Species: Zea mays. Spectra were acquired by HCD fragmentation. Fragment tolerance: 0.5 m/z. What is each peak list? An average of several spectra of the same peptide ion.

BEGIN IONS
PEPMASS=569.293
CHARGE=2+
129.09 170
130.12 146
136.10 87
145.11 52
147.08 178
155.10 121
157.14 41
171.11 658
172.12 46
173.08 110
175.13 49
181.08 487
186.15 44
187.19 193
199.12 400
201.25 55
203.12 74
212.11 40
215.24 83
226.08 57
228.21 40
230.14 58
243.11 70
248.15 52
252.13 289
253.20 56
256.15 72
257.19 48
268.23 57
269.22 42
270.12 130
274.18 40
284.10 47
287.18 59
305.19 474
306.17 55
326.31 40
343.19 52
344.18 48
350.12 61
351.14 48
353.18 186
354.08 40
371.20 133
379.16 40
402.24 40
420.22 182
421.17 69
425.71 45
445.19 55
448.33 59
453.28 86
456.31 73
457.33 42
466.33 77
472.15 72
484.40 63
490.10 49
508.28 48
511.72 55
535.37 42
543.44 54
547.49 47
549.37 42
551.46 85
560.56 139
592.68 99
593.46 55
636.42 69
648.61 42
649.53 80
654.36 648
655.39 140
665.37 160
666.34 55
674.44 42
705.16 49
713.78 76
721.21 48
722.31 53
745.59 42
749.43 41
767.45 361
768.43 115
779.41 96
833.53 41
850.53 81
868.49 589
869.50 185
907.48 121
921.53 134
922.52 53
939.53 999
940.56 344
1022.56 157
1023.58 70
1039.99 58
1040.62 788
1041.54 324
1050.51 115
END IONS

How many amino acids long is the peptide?
The peptide is 11 residues long.

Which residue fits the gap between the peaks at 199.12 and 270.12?
The step is 71.00; alanine (A) has residue mass 71.04 and matches it.

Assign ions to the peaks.
129.09  y1-H2O
147.08  y1
171.11  a2
181.08  b2-H2O
199.12  b2
230.14  y2-H2O
248.15  y2
252.13  b3-H2O
270.12  b3
287.18  y3-H2O
305.19  y3
343.19  a4
353.18  b4-H2O
354.08  b4-H2O+i
371.20  b4
402.24  y4-H2O
420.22  y4
421.17  y4+i
456.31  a5
466.33  b5-H2O
484.40  b5
549.37  y5-H2O
560.56  prec-H2O^2
636.42  y6-H2O
654.36  y6
655.39  y6+i
749.43  y7-H2O
767.45  y7
768.43  y7+i
833.53  b8
850.53  y8-H2O
868.49  y8
869.50  y8+i
921.53  y9-H2O
939.53  y9
940.56  y9+i
1022.56  y10-H2O
1040.62  y10
1041.54  y10+i

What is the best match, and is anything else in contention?
PTATLSFDGTK
How sure: 0.99
Lower-ranked matches: none close